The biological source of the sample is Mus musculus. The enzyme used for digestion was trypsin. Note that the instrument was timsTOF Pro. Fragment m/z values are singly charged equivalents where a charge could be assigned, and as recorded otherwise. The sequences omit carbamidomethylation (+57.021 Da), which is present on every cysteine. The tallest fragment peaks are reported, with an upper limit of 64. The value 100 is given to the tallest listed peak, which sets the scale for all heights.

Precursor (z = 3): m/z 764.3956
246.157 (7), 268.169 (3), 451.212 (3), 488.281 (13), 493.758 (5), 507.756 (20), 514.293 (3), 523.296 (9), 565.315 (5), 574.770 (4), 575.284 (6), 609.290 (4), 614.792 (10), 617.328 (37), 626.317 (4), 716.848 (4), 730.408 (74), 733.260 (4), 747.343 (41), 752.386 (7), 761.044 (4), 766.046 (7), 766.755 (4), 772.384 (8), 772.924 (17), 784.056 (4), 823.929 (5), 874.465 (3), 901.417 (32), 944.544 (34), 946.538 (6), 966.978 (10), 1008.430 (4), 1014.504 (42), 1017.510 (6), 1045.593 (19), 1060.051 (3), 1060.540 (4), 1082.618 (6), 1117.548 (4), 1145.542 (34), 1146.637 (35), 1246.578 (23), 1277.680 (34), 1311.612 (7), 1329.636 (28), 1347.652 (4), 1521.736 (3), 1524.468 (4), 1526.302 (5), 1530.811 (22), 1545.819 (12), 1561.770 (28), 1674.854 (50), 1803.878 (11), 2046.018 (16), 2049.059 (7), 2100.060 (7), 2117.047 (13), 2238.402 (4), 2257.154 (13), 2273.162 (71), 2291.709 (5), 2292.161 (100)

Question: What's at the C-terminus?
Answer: Arginine, i.e. R.

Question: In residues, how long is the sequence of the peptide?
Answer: Peptide length = 19 residues.

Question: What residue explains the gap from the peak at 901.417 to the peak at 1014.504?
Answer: The gap amounts to 113.087; the matching residue is leucine or isoleucine (L/I) at residue mass 113.084.

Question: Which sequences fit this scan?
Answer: RTCESLPGIMTTK(+86.04)IEELAR
Reliability: probable
Could also be: none

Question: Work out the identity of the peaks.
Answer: y2 246.157, b8++ 451.212, y4 488.281, b9++ 507.756, y8-H2O++ 514.293, y8++ 523.296, y9-NH3++ 565.315, b11-H2O++ 614.792, y5 617.328, y6 730.408, b6 747.343, b13-H2O++ 772.384, y13++ 772.924, b8 901.417, y7 944.544, b16++ 966.978, b9 1014.504, y17++ 1017.510, y8 1045.593, a10 1117.548, b10 1145.542, y9 1146.637, b11 1246.578, y10 1277.680, b12-H2O 1329.636, b12 1347.652, b13 1561.770, b14 1674.854, b15 1803.878, b17 2046.018, b18-NH3 2100.060, b18 2117.047

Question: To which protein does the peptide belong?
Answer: Plasmalemma vesicle-associated protein (Plvap, Q91VC4), residues 267 to 285.

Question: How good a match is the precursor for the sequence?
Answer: Error in ppm: -0.5 (calculated m/z 764.3960).